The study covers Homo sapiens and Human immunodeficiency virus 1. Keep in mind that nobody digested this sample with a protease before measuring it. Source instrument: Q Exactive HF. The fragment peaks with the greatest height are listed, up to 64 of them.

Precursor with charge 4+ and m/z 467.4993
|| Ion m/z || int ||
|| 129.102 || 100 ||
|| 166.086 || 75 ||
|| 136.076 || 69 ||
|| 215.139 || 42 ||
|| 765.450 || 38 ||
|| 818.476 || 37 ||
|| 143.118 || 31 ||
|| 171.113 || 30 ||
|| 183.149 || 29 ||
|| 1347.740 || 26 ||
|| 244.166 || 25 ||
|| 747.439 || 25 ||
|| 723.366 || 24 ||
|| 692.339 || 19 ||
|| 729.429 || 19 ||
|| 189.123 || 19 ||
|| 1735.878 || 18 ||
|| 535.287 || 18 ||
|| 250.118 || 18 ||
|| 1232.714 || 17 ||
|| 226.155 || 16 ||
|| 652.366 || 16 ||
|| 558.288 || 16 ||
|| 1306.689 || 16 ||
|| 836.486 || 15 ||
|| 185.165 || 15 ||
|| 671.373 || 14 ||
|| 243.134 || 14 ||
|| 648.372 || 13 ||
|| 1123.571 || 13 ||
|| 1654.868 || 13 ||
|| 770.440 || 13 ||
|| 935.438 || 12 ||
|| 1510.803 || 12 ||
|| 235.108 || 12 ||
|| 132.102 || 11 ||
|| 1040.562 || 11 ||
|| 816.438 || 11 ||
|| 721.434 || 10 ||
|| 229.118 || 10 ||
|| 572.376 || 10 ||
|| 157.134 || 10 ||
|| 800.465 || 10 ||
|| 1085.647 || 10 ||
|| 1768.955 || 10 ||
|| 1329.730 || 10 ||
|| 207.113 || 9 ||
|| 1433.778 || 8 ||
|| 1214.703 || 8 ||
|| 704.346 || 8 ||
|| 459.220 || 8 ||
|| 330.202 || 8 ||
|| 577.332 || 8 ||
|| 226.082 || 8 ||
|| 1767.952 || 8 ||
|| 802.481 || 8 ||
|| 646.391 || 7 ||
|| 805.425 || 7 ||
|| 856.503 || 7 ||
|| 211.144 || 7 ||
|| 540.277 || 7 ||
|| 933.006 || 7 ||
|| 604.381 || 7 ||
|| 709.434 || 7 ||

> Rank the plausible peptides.
LENYDFTKFHSLKPK
Confidence: almost certain

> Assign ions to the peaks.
[(244.166, "y2"), (572.376, "y5"), (709.434, "y6"), (856.503, "y7"), (1085.647, "y9"), (1232.714, "y10"), (1347.740, "y11"), (1510.803, "y12"), (243.134, "b2"), (129.102, "y1-H2O"), (226.155, "y2-H2O"), (1214.703, "y10-H2O"), (1329.730, "y11-H2O"), (1735.878, "y14-H2O"), (215.139, "a2"), (136.076, "imm. Y")]
Likely co-fragmented peptide: VAIKAYTAV/2 at m/z 468.28, with b2 171.113, y2 189.123, b6 646.391, y6 652.366, b7 747.439, y7 765.450, b8 818.476, y8 836.486